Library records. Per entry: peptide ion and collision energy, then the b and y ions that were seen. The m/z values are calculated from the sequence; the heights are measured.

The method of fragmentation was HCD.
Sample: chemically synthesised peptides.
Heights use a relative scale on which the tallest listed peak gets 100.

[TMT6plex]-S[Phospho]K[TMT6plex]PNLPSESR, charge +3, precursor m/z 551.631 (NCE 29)
175.119 20 y1
262.151 100 y2
377.717 60 b2²⁺
397.169 18 b1
450.233 4 y8²⁺
483.265 13 b4²⁺
539.807 51 b5²⁺
575.278 28 y5
588.333 3 b6²⁺
628.862 41 y9²⁺
688.362 7 y6
696.370 47 b8²⁺
739.886 7 b9²⁺
899.458 31 y8

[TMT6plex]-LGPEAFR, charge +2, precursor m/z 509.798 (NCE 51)
175.119 92 y1
322.187 11 y2
343.254 44 b1
393.224 27 y3
400.276 100 b2
497.328 5 b3
522.267 4 y4
619.320 7 y5
626.371 54 b4
676.341 11 y6
697.408 4 b5

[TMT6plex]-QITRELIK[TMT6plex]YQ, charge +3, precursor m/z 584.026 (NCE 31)
147.076 22 y1
310.140 28 y2
358.229 28 b1
364.734 28 b4²⁺
429.256 22 b5²⁺
471.313 28 b2
485.798 17 b6²⁺
542.340 11 b7²⁺
572.361 33 b3
589.858 11 y7²⁺
640.382 17 y8²⁺
667.398 100 y3
696.924 72 y9²⁺
720.969 22 b8²⁺
780.482 56 y4
802.500 17 b9²⁺
893.566 39 y5
1022.608 28 y6
1083.672 22 b7

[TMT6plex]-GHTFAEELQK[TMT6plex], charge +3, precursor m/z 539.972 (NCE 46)
212.629 44 b2²⁺
263.153 57 b3²⁺
287.192 31 b1
336.687 22 b4²⁺
372.206 19 b5²⁺
376.276 79 y1
424.251 100 b2
436.727 6 b6²⁺
504.334 56 y2
525.298 51 b3
617.418 20 y3
672.367 19 b4
743.404 12 b5
746.461 6 y4
872.446 7 b6
875.504 2 y5
946.541 2 y6
1001.489 2 b7